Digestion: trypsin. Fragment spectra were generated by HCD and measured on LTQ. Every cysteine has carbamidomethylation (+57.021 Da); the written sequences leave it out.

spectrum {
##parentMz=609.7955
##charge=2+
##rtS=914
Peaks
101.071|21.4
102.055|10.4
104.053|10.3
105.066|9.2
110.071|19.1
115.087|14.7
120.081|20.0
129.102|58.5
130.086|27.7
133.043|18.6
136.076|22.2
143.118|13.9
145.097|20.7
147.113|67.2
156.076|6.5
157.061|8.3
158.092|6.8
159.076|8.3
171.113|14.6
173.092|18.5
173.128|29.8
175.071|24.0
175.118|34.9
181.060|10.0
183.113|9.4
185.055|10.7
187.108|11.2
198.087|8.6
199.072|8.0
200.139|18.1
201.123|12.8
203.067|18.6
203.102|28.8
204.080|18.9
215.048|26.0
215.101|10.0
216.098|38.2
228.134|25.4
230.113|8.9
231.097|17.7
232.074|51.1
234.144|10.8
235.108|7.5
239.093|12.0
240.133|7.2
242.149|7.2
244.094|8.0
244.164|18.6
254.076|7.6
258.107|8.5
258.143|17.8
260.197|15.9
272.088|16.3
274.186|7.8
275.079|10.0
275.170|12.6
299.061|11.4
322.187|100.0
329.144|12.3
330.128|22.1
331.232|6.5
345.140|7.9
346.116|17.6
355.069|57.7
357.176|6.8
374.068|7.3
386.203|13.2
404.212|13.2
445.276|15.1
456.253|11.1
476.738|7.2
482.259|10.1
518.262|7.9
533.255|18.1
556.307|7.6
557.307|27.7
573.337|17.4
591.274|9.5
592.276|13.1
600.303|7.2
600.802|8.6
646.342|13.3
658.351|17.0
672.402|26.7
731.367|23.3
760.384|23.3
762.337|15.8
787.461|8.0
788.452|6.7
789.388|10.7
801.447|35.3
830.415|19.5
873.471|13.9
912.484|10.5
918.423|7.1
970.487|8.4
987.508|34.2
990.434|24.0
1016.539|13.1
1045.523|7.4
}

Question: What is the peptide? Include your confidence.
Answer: ACNLNLEEQK
Estimated confidence: 99%

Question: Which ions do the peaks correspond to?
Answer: y1 147.11 | y2 275.17 | y3 404.21 | y4 533.26 | y5 646.34 | y6 760.38 | y7 873.47 | y8 987.51 | b2 232.07 | b3 346.12 | y1-H2O 129.10 | y1-NH3 130.09 | y2-NH3 258.14 | y3-H2O 386.20 | y8-NH3 970.49 | a2 204.08 | int. NLE 357.18 | imm. Q 101.07 | imm. E 102.06 | imm. C(cam) 133.04

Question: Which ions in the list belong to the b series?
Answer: b2 and b3.

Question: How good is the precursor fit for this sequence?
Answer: Expected m/z 609.7928; deviation +4.4 ppm.